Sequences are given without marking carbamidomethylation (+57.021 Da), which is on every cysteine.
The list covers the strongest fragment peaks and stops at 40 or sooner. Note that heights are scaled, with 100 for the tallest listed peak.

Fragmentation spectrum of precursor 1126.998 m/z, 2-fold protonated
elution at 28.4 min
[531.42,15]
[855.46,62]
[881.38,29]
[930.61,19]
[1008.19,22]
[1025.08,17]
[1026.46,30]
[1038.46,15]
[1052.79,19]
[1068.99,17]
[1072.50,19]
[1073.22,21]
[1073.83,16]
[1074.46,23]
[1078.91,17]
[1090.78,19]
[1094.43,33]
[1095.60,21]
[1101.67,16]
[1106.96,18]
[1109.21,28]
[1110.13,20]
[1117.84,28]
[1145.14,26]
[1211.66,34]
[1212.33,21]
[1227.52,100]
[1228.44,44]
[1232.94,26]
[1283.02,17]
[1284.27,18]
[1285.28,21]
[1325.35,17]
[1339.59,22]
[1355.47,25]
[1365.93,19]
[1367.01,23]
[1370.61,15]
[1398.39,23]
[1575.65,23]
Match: QFTEGN(+0.98)GYQPCDPQVIQDR - moderate
Observed mass: 2251.981 Da
Explained peaks: 1227.52 = y10, 855.46 = y7, 1228.44 = y10 isotope, 1026.46 = b9, 881.38 = b8-NH3, 1117.84 = precursor-H2O++, 1355.47 = y11, 1575.65 = y13, 1398.39 = b12, 531.42 = y4

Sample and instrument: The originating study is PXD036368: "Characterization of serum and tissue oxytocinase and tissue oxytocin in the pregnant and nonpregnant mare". Sample: Equus caballus. Proteolysis was carried out with trypsin. MS/MS acquired on Orbitrap Fusion. Fragment masses are of low resolution, good to about 0.5 m/z.